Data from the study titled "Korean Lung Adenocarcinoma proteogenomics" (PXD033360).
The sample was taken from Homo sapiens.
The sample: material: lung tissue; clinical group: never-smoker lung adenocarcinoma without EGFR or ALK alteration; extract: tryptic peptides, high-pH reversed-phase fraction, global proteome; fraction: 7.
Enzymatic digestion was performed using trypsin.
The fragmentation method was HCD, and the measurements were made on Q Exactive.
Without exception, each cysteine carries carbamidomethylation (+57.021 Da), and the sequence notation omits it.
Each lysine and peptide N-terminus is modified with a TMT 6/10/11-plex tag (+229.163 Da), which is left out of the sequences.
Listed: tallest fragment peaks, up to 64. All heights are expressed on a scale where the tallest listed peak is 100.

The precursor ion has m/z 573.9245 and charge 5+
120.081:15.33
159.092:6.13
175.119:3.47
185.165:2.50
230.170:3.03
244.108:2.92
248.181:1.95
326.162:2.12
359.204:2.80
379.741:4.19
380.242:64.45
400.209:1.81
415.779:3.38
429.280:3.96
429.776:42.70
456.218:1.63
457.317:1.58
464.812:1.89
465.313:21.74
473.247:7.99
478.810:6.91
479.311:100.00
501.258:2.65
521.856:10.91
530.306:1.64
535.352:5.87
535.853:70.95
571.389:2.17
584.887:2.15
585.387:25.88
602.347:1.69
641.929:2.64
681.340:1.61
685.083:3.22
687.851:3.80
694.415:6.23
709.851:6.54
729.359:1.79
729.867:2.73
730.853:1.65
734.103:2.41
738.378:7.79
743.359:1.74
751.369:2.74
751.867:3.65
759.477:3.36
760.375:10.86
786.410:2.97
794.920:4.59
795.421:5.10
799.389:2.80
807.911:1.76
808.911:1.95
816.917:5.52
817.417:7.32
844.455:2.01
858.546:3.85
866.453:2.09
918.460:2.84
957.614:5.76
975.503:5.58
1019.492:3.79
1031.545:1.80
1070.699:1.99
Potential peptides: {"KGDVVIVLTGWRPGSGFTNTM[Oxidation]R": "good"}
Elemental formula: C122[13C]8H211N33[15N]2O35S
Monoisotopic mass: 2864.5737 Da
Mass error: +4.3 ppm
Protein match: Pyruvate kinase PKM (PKM, P14618)
Organism: Homo sapiens
Neutral mass: 2864.586 Da
Order not shown by the fragments: K1-D3, T9-G16, F17-M21
Fragment assignments: immonium F 120.081, immonium W 159.092, y1 175.119, cleaved tag 230.170, internal GW 244.108, y3-64 359.204, b3^2 380.242, internal GWR 400.209, b4^2 429.776, y4-64 473.247, b5^2 479.311, internal TGWR 501.258, b6^2 535.853, b7^2 585.387, b8^2 641.929, b16^3 694.415, b3 759.477, b4 858.546, b5 957.614, y10-64 1019.492, b6 1070.699